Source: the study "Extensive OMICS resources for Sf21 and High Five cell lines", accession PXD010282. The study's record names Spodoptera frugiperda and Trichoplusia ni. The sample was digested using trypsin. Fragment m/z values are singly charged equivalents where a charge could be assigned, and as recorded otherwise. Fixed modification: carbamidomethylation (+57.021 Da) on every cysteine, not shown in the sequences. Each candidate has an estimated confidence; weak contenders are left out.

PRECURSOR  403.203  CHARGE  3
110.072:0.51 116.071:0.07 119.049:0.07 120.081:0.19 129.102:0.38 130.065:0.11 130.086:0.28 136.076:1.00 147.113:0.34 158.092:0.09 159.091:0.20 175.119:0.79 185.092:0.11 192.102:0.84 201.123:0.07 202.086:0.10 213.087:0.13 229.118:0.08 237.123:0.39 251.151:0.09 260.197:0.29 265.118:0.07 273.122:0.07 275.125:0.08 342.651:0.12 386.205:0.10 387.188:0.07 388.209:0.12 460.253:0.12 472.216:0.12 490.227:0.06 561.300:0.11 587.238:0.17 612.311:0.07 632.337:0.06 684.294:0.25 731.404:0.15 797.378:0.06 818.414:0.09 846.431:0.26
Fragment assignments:
y(1)	147.11
y(2)	260.20
y(6)	731.40
y(7)	846.43
b(2)	265.12
y(1)-H2O	129.10
y(1)-NH3	130.09
a(2)	237.12
int(DEAR)	472.22
int(PDEARN(+0.98))	684.29
Y immonium	136.08
Assignment: YTPDEARN(+0.98)LK [0.98]
Modified residues: deamidation on N8; Monoisotopic mass: 1206.5881 Da; Share of listed intensity explained: 43%; Backbone bonds with an ion: 5 of 9; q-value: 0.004; Protein's organism: Spodoptera frugiperda; Precursor neutral mass: 1206.587 Da; Order not fixed by the main ion series: Y1-T2, E5-N8